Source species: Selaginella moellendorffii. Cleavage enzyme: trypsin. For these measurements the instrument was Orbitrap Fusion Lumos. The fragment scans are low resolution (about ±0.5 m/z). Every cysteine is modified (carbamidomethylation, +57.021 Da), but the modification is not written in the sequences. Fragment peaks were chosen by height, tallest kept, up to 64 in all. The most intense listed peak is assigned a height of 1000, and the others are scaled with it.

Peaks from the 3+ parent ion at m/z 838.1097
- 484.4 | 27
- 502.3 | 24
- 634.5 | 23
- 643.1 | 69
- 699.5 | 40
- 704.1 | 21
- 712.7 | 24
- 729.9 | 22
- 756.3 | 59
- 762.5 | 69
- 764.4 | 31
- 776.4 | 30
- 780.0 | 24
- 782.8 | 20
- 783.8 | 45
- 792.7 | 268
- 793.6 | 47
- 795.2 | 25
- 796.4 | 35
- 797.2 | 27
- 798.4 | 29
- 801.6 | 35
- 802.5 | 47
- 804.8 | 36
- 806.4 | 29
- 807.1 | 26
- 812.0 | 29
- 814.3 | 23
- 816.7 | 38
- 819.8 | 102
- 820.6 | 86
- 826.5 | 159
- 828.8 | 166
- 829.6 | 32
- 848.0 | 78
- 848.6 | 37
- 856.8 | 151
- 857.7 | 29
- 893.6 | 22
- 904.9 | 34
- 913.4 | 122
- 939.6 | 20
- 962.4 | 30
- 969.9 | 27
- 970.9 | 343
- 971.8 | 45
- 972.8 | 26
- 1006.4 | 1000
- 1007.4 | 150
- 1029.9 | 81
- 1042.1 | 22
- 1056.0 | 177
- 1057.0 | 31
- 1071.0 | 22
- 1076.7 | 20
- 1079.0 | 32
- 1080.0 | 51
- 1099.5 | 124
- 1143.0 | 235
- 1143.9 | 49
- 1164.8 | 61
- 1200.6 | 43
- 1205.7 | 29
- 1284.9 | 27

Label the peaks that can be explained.
699.5 → y13 2+
792.7 → y15 2+
913.4 → y17 2+
970.9 → y18 2+
1006.4 → y19 2+
1056.0 → y20 2+
1099.5 → y21 2+
1143.0 → y22 2+
502.3 → b5
828.8 → b16 2+
819.8 → b16-H2O 2+
856.8 → y16 2+ or y8

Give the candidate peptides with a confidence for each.
LDSSVADIQGELPSEDLNAVALKK, near certain

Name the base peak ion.
m/z: 1006.4 | Ion: y19 2+ | Description: the last 19 residues (ADIQGELPSEDLNAVALKK), charge 2+

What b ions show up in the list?
b5 and b16.